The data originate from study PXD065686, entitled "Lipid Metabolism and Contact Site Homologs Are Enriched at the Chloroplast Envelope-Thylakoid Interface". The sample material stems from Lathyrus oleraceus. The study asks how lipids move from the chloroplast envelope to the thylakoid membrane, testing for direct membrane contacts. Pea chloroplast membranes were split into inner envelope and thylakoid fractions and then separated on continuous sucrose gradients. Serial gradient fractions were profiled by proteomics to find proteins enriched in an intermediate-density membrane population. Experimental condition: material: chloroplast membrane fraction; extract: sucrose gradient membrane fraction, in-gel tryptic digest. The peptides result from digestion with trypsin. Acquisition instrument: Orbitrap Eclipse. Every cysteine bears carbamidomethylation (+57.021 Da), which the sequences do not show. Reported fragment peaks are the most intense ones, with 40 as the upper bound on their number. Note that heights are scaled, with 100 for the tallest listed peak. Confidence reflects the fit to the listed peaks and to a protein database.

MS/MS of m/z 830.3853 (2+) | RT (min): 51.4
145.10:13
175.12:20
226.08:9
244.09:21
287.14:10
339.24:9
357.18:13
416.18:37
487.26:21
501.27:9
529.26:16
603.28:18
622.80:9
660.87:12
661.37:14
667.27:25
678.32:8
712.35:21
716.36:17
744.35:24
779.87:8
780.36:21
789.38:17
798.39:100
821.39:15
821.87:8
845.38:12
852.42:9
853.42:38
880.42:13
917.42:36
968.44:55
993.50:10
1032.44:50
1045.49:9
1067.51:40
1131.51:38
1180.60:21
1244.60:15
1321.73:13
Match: TANELVDHLTEM(ox)DR
ID confidence: confident, 99%
Other contenders: nothing close
Mods: oxidation on M12
Molecular formula: C67H110N20O27S
Calculated monoisotopic mass: 1658.7570 Da
Intensity explained: 87%
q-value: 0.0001
From protein: Photosynthetic NDH subunit of lumenal location 2 (KIW84_023471, A0A9D4YFL2)
Neutral mass: 1658.756 Da
Fragment annotation:
145.10 a2
175.12 y1
226.08 int. NE-H2O
244.09 int. NE
287.14 b3
357.18 int. NEL
416.18 b4
501.27 a5
529.26 b5
603.28 y5-CH4SO
622.80 y10²⁺
667.27 y5
678.32 y11-H2O²⁺
712.35 y12-CH4SO²⁺
716.36 y6-CH4SO
744.35 y12²⁺
779.87 y13²⁺
780.36 y6
798.39 p-CH4SO²⁺
821.39 p-H2O²⁺
821.87 p-NH3²⁺
852.42 a8
853.42 y7-CH4SO
880.42 b8
917.42 y7
968.44 y8-CH4SO
993.50 b9
1032.44 y8
1067.51 y9-CH4SO
1131.51 y9
1180.60 y10-CH4SO
1244.60 y10